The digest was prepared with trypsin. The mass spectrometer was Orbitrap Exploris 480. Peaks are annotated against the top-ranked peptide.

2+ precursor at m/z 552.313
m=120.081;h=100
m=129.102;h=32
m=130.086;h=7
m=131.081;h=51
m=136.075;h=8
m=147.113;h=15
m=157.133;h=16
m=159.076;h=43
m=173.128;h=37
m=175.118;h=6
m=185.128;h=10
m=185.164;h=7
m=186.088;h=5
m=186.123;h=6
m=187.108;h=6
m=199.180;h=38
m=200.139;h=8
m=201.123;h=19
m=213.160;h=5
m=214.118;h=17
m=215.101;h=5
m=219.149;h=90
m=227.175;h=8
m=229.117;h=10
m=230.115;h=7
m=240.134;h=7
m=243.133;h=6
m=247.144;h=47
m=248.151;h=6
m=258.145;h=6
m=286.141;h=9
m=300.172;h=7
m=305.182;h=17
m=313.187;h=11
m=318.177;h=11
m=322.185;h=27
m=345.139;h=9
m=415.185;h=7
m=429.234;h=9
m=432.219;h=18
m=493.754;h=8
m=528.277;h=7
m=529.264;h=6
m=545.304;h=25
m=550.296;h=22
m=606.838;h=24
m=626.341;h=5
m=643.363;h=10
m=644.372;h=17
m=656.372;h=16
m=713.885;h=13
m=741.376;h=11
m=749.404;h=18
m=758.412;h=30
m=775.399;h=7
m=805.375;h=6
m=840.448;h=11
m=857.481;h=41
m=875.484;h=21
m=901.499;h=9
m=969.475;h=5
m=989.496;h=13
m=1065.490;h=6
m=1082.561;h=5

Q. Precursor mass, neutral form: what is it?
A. Subtract 1.00728 from the m/z and multiply the result by 2: 1102.611 Da.

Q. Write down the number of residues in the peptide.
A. Residues: 10.

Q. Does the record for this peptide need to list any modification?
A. Negative.

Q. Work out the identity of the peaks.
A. [(147.113, "y1"), (318.177, "y3"), (432.219, "y4"), (545.304, "y5"), (644.372, "y6"), (758.412, "y7"), (857.481, "y8"), (247.144, "b2"), (129.102, "y1-H2O"), (130.086, "y1-NH3"), (186.123, "y2-H2O"), (187.108, "y2-NH3"), (528.277, "y5-NH3"), (219.149, "a2"), (185.164, "int VL-CO"), (213.160, "int VL"), (214.118, "int VN"), (313.187, "int VVN"), (120.081, "immonium F")]

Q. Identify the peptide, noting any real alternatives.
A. FVVNVLNNGK
Estimated probability: 0.99
Also possible: nothing close

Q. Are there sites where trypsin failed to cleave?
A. None.

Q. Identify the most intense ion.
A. The identity of the m/z 120.081 peak is immonium F: the immonium ion of phenylalanine.